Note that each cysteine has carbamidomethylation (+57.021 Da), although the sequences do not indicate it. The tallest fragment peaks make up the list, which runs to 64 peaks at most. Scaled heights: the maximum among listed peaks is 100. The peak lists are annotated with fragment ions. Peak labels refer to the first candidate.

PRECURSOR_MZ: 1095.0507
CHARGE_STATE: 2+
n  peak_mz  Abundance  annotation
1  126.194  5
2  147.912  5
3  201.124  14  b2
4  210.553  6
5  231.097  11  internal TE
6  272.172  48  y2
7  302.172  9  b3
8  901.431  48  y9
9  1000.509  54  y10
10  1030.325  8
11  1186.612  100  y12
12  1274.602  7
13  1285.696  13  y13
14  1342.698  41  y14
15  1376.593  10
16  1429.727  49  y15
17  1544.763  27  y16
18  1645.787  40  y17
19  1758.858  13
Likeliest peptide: TVTELTDSGVSVVSEAGGVEPR - high, 99%
Modified residues: none; Mass error: +0.4 ppm; Share of listed intensity explained: 89%; Cleavages seen: 11 of 21; Protein's organism: Trichoplusia ni; Measured neutral mass: 2188.087 Da

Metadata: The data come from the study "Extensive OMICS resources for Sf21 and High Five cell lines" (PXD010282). Organisms in this study: Spodoptera frugiperda and Trichoplusia ni. Protein digestion was performed with trypsin. Note that fragments of known charge are reported as if singly charged.